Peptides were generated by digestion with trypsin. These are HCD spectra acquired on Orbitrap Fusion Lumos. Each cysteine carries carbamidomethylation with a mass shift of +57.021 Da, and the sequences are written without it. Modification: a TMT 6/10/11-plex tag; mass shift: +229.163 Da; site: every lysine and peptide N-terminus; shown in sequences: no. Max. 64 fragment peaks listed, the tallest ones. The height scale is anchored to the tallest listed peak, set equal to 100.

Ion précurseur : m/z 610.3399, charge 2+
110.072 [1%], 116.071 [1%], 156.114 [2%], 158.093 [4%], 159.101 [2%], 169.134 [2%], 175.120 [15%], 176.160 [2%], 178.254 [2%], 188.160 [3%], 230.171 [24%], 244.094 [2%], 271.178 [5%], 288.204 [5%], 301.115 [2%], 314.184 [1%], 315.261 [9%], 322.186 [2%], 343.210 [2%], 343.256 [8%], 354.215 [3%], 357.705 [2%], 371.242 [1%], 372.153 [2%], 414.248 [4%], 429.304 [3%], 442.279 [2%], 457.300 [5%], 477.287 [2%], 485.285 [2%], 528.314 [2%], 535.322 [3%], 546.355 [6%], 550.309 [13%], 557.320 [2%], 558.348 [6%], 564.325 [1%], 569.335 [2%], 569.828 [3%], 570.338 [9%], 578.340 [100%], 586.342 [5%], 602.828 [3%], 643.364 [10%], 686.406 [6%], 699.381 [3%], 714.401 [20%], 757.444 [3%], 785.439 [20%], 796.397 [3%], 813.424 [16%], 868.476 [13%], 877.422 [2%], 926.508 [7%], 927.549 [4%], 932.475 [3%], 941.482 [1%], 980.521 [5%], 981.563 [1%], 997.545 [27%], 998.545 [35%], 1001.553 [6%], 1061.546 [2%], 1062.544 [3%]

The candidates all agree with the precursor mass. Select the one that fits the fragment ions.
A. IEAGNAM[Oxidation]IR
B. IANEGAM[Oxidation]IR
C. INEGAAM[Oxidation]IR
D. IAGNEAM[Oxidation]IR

C, i.e. INEGAAM[Oxidation]IR.

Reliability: 0.99
Peak annotations:
y1-NH3: 158.093
y1: 175.120
tag ion: 230.171
y2-NH3: 271.178
y2: 288.204
int. NEG: 301.115
a1: 315.261
b1: 343.256
y3-CH4SO: 371.242
int. NEGA: 372.153
a2: 429.304
y4-CH4SO: 442.279
b2: 457.300
a3: 558.348
y6-CH4SO: 570.338
parent-CH4SO(2+): 578.340
b3: 586.342
b4: 643.364
a5: 686.406
y7-CH4SO: 699.381
b5: 714.401
a6: 757.444
b6: 785.439
y8-CH4SO: 813.424
b7-CH4SO: 868.476
y8: 877.422
b7: 932.475
b8-CH4SO: 981.563